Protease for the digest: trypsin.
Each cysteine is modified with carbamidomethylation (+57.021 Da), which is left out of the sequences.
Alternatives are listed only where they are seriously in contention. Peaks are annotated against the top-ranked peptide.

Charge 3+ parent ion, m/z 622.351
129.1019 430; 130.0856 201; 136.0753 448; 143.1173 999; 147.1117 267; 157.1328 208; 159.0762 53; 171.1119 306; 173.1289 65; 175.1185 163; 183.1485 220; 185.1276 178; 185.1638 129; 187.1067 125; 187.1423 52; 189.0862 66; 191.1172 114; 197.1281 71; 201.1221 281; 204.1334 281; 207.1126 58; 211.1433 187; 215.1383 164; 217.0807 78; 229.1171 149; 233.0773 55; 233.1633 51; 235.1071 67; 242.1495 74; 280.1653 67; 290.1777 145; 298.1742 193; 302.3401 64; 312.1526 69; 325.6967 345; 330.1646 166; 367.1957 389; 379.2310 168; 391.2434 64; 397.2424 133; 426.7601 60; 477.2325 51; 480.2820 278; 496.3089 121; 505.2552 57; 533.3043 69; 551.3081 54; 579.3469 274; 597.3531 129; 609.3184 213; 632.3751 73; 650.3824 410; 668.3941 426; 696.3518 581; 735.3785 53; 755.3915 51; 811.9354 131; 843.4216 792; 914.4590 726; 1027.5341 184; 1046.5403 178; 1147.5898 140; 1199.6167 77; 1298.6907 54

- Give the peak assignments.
  - 147.1117: y(1)+ +K
- 204.1334: y(2)+ +G
- 367.1957: y(3)+ +Y
- 480.2820: y(4)+ +L
- 609.3184: y(5)+ +E
- 696.3518: y(6)+ +S
- 843.4216: y(7)+ +F
- 914.4590: y(8)+ +A
- 1027.5341: y(9)+ +I
- 1199.6167: y(11)+ +TA
- 1298.6907: y(12)+ +V
- 171.1119: b(2)+ +GI
- 129.1019: y(1)-H2O+
- 130.0856: y(1)-NH3+
- 187.1067: y(2)-NH3+
- 143.1173: a(2)+
- 157.1328: internal AI-CO
- 173.1289: internal LS-CO
- 183.1485: internal IP-CO
- 185.1276: internal AI
- 189.0862: internal SE-CO
- 201.1221: internal LS
- 207.1126: internal FS-CO
- 211.1433: internal IP
- 217.0807: internal SE
- 235.1071: internal FS
- 280.1653: internal PLS-H2O
- 298.1742: internal PLS
- 312.1526: internal SEL-H2O
- 330.1646: internal SEL
- 397.2424: internal PLSV
- 477.2325: internal FSEL
- 496.3089: internal PLSVV
- 597.3531: internal PLSVVT
- 136.0753: imm. Y

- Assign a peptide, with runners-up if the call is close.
  * GIPLSVVTAIAFSELYGK, probability 99%

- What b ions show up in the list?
  b2.